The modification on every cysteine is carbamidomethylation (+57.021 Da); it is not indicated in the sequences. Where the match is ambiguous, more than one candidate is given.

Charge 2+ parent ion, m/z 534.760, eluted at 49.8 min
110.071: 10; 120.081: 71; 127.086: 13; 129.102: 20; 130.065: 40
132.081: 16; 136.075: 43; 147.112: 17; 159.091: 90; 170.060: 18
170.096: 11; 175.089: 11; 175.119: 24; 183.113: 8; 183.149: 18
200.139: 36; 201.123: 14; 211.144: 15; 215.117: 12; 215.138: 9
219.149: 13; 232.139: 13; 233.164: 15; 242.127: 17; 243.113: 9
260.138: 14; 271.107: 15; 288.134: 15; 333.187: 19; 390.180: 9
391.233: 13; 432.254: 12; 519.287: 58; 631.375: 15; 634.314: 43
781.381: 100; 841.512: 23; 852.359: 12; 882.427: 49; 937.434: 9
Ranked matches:
1) WTFDSVTGR [99%]
Calculated monoisotopic mass: 1067.5036 Da | Intensity explained: 55% | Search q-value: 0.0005 | Protein: CUB and sushi domain-containing protein 3-like (LOC116308432, A0A6P8J4X4) | Location: 668-676 | Observed mass: 1067.505 Da
Ion assignments:
110.071: 10 (?); 120.081: 71 (immonium F); 127.086: 13 (?); 129.102: 20 (?); 130.065: 40 (?)
132.081: 16 (?); 136.075: 43 (?); 147.112: 17 (?); 159.091: 90 (immonium W); 170.060: 18 (?)
170.096: 11 (?); 175.089: 11 (?); 175.119: 24 (y1); 183.113: 8 (VT-H2O internal); 183.149: 18 (?)
200.139: 36 (?); 201.123: 14 (VT internal); 211.144: 15 (?); 215.117: 12 (?); 215.138: 9 (?)
219.149: 13 (?); 232.139: 13 (y2); 233.164: 15 (?); 242.127: 17 (?); 243.113: 9 (?)
260.138: 14 (a2); 271.107: 15 (?); 288.134: 15 (b2); 333.187: 19 (y3); 390.180: 9 (?)
391.233: 13 (?); 432.254: 12 (y4); 519.287: 58 (y5); 631.375: 15 (?); 634.314: 43 (y6)
781.381: 100 (y7); 841.512: 23 (?); 852.359: 12 (?); 882.427: 49 (y8); 937.434: 9 (?)

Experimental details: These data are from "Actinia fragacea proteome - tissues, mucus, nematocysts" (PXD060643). Species of origin: Actinia fragacea. The sample: material: nematocysts; extract: SDT buffer protein extract, trypsin digest. The sample was digested using trypsin. Data were collected on Q Exactive HF.